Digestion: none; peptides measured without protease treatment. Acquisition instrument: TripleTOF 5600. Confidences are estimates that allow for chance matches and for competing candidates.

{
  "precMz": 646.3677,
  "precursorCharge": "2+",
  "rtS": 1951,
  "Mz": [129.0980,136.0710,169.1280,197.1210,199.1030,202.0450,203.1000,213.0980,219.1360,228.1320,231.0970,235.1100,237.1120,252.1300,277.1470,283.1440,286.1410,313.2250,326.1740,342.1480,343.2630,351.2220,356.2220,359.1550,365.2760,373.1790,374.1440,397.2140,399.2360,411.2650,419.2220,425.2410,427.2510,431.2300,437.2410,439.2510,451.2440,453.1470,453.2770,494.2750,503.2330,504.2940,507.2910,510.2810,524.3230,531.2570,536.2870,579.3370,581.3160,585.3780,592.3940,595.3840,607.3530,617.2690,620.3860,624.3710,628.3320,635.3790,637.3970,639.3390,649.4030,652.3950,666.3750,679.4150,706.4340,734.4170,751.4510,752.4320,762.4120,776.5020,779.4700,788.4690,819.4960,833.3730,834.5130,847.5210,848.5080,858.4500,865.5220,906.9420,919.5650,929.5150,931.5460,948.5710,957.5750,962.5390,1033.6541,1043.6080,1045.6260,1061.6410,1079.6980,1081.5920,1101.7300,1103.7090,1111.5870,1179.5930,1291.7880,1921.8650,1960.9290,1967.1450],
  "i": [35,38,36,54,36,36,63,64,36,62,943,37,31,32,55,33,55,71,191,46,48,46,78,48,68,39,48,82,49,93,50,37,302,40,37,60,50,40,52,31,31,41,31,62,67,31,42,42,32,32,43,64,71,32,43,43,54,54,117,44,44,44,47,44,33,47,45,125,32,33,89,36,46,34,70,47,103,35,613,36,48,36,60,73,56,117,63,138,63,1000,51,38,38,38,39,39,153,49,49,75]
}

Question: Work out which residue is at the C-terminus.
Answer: D (aspartate).

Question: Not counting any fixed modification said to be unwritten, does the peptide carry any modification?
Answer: Modifications to report: none.

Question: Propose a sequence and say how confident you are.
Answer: NLKAPLDIPVPD
Probability correct: 0.99
Other candidates: nothing close

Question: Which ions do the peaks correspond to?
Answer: b(2) at 228.1320; y(2) at 231.0970; internal LKA at 313.2250; internal PLD at 326.1740; b(3) at 356.2220; internal DIPV at 425.2410; b(4) at 427.2510; internal PLDI at 439.2510; b(5)-NH3 at 507.2910; b(5) at 524.3230; b(6)-NH3 at 620.3860; internal PLDIPV at 635.3790; b(6) at 637.3970; b(7)-H2O at 734.4170; b(7) at 752.4320; b(8)-H2O at 847.5210; b(8)-NH3 at 848.5080; b(8) at 865.5220; b(9) at 962.5390; b(10)-H2O at 1043.6080; b(10) at 1061.6410